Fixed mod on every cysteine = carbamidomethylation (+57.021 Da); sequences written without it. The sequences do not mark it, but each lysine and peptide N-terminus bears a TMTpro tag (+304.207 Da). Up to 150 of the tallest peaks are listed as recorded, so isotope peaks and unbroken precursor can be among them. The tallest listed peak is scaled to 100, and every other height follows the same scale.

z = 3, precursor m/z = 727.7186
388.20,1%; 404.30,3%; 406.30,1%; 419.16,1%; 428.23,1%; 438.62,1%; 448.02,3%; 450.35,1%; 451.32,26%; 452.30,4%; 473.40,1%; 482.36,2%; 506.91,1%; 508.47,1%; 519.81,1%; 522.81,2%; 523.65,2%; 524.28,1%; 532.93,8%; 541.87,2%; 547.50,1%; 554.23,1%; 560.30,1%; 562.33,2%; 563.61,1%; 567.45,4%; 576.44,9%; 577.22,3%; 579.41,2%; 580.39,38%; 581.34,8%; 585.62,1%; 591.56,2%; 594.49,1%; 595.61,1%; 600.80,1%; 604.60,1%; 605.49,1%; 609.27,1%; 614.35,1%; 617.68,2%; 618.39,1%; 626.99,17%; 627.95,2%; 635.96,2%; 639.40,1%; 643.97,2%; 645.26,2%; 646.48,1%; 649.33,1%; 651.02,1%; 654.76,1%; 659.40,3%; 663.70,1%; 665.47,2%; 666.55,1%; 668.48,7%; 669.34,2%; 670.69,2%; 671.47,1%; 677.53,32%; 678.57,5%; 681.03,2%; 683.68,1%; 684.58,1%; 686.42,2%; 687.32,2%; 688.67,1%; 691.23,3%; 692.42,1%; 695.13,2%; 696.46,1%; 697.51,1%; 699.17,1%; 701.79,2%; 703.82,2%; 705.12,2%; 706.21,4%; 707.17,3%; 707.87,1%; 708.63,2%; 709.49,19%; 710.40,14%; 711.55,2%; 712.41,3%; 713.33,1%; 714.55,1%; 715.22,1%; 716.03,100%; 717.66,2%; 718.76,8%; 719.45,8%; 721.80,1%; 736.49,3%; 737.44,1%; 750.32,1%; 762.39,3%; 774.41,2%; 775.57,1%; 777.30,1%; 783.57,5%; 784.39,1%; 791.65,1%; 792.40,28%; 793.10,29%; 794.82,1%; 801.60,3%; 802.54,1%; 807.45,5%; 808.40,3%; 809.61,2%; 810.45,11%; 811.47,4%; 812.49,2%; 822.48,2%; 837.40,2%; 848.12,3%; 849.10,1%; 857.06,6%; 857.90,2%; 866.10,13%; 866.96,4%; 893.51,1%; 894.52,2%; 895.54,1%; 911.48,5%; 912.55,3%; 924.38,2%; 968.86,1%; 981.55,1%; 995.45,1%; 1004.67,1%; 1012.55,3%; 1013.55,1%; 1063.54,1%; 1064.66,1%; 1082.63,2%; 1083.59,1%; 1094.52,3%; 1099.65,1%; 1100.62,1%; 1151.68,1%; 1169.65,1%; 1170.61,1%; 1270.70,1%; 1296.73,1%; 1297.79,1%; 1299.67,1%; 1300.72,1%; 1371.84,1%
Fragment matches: 451.32 y1, 452.30 y1 13C, 532.93 b9-18(2+), 562.33 y2-18, 576.44 b10-18(2+) or b3-18, 580.39 y2, 581.34 y2 13C, 626.99 b11-18(2+), 665.47 b4, 666.55 b4 13C, 677.53 b12-18(2+), 686.42 b12(2+), 709.49 y3, 736.49 b5, 737.44 b5 13C, 792.40 y4-18 or b14-18(2+), 807.45 b6, 808.40 b6 13C, 810.45 y4, 811.47 y4 13C, 866.10 b15(2+), 911.48 y5, 912.55 y5 13C, 1012.55 y6, 1013.55 y6 13C
Plausible peptides:
1) TSTAAASSTSTTTEEK	high
PTMs: only the fixed ones
Elemental formula: C77[13C]14H155N19[15N]4O37
Calculated monoisotopic mass: 2180.1305 Da
From protein: Transmembrane protein 131-like (TMEM131L, A2VDJ0)
Position in protein: 989-1004
Species: Homo sapiens
Precursor neutral mass: 2180.134 Da
Order not shown by the fragments: T1-A4, S7-S10

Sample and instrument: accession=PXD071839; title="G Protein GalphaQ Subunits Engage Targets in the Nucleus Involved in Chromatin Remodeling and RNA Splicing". Organism: Homo sapiens. Experimental condition: strain: HEK293A; material: cells; extract: streptavidin pulldown of biotinylated proteins; multiplexed conditions: Galphaq(Q209L)-TurboID, Galphaq(wild type)-TurboID, TurboID-CaaX control. The protease here was trypsin. Fragmentation by CID; spectra measured on Orbitrap Fusion. Fragment tolerance: 0.5 m/z.